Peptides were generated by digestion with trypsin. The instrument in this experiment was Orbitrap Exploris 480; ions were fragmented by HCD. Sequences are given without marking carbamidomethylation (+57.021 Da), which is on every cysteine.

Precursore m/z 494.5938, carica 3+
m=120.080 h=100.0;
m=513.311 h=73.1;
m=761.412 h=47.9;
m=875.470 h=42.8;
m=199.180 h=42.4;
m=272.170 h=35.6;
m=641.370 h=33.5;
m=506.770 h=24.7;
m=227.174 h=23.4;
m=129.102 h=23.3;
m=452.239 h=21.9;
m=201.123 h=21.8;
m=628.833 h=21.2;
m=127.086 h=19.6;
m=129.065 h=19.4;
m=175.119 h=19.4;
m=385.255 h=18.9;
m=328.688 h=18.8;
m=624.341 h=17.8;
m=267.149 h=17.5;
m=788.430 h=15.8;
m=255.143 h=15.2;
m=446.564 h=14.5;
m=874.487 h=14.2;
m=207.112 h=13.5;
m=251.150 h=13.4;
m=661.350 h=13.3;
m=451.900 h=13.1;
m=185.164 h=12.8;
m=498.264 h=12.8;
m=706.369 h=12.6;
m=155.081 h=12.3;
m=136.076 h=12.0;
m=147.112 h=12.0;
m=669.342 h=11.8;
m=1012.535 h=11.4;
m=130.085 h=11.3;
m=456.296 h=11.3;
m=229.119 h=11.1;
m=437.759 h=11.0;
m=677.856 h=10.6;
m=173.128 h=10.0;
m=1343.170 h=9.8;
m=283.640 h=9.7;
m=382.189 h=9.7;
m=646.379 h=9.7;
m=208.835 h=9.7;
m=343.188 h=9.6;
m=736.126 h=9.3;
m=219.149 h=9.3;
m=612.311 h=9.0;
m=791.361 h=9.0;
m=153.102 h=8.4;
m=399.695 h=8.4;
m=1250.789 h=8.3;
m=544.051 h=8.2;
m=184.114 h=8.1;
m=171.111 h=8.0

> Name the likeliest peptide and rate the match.
- AGPMLHSFQGALPR (confidence 99%)

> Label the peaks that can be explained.
Imm-F = 120.08, y5 = 513.31, y8 = 875.47, y2 = 272.17, y6 = 641.37, y9++ = 506.77, b5-H2O = 452.24, y11++ = 628.83, internal GP-CO = 127.09, b2 = 129.07, y1 = 175.12, y3 = 385.26, y6-NH3 = 624.34, y7 = 788.43, y2-NH3 = 255.14, internal LH = 251.15, y9-NH3++ = 498.26, internal GP = 155.08, y9 = 1012.54, y4 = 456.30, internal MLH = 382.19

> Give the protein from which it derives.
carnitine O-palmitoyltransferase (cpt-1, Q9U2F2), residues 161 to 174.

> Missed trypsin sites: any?
None present.

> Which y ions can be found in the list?
y1, y2, y3, y4, y5, y6, y7, y8, y9 and y11.

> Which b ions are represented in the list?
b2.